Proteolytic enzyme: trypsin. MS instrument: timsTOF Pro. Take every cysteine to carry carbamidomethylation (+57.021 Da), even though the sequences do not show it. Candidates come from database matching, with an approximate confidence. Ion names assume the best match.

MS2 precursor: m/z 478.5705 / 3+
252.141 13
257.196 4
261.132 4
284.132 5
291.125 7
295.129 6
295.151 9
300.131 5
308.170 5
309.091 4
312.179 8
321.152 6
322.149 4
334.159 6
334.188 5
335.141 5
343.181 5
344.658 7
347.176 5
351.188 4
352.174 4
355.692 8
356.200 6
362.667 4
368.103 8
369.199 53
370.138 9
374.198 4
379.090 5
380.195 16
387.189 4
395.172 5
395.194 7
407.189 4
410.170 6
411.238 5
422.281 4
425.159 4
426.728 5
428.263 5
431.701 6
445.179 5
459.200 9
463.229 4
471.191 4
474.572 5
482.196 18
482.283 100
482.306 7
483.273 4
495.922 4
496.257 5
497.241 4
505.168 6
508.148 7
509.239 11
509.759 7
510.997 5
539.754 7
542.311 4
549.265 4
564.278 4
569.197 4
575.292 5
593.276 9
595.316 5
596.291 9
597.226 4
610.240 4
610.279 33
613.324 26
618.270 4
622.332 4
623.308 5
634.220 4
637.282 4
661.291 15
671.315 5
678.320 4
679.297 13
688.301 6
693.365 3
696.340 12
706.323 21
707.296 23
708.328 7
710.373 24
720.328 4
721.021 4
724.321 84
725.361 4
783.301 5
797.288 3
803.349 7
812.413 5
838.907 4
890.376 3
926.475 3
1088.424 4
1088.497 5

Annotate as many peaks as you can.
312.179 is y2 | 369.199 is y3 | 482.283 is y4 | 613.324 is y5 | 710.373 is y6 | 355.692 is y6²⁺ | 463.229 is y8²⁺ | 596.291 is y10²⁺ | 380.195 is b3 | 509.239 is b4 | 610.279 is b5 | 724.321 is b6 | 362.667 is b6²⁺ | 295.151 is y2-NH3 | 351.188 is y3-H2O | 352.174 is y3-NH3 | 347.176 is y6-NH3²⁺ | 706.323 is b6-H2O | 707.296 is b6-NH3 | 308.170 is internal LGH | 482.196 is internal HETN

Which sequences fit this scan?
1) ELHETNPMLGHR	99%

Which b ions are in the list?
b3, b4, b5 and b6.